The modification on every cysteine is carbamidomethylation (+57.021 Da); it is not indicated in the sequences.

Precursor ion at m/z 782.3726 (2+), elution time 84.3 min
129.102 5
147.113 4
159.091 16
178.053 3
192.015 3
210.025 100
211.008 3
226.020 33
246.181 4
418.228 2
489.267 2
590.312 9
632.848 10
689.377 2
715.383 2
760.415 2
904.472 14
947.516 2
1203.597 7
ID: SSWGNQGSAVTAGDVK
Estimated confidence: confident, 99%
Alternatives: none found
Elemental formula: C65H102N20O25
Error: -1.2 ppm
Share of listed intensity explained: 30%
Cleavages seen: 9 of 15
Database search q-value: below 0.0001
From protein: Gluconate 2-dehydrogenase cytochrome c subunit (PP_3382, Q88HH6)
Protein's organism: Pseudomonas putida
Precursor neutral mass: 1562.731 Da
What each peak is:
- 129.102: y1-18
- 147.113: y1
- 159.091: imm W
- 246.181: y2
- 418.228: y4
- 489.267: y5
- 590.312: y6
- 689.377: y7
- 760.415: y8
- 904.472: y10
- 1203.597: y13

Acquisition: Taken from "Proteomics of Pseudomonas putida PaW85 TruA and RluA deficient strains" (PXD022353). The material is from Pseudomonas putida KT2440. Sample conditions: strain: PaW85 (KT2440 isogenic); material: whole cells; genotype: rluA deletion; medium: M9 glucose + casamino acids; time: mid-log phase. Digestion was done with trypsin. The data come from LTQ Orbitrap XL.